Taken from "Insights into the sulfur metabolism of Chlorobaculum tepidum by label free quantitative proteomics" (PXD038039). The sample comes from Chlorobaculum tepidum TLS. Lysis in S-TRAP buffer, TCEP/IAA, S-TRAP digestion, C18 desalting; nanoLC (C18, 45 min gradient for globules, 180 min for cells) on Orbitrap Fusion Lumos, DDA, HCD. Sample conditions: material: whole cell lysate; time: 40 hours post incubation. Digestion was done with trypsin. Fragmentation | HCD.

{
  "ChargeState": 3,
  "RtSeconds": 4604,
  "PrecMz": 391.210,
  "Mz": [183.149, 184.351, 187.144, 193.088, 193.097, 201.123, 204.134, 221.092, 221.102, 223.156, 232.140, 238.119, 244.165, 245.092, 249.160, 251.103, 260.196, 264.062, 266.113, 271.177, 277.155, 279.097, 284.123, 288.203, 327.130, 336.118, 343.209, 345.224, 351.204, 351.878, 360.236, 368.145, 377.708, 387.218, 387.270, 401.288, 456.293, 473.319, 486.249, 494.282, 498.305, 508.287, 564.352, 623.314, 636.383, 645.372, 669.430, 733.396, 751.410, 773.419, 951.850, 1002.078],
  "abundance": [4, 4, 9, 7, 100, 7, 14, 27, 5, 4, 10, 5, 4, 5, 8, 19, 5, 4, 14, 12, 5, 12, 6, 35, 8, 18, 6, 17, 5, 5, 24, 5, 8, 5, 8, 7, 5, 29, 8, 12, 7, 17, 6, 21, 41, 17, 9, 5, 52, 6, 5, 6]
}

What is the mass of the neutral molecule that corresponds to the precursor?
With 1.00728 as the proton mass, (m/z − 1.00728) × 3 = 1170.608 Da.

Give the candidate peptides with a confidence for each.
SIGYDYLGRK (99%)

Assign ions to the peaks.
201.123 = b2+; 336.118 = int. GYD; 343.209 = y3-NH3+; 360.236 = y3+; 456.293 = y4-NH3+; 473.319 = y4+; 486.249 = y8++; 636.383 = y5+; 733.396 = y6-H2O+; 751.410 = y6+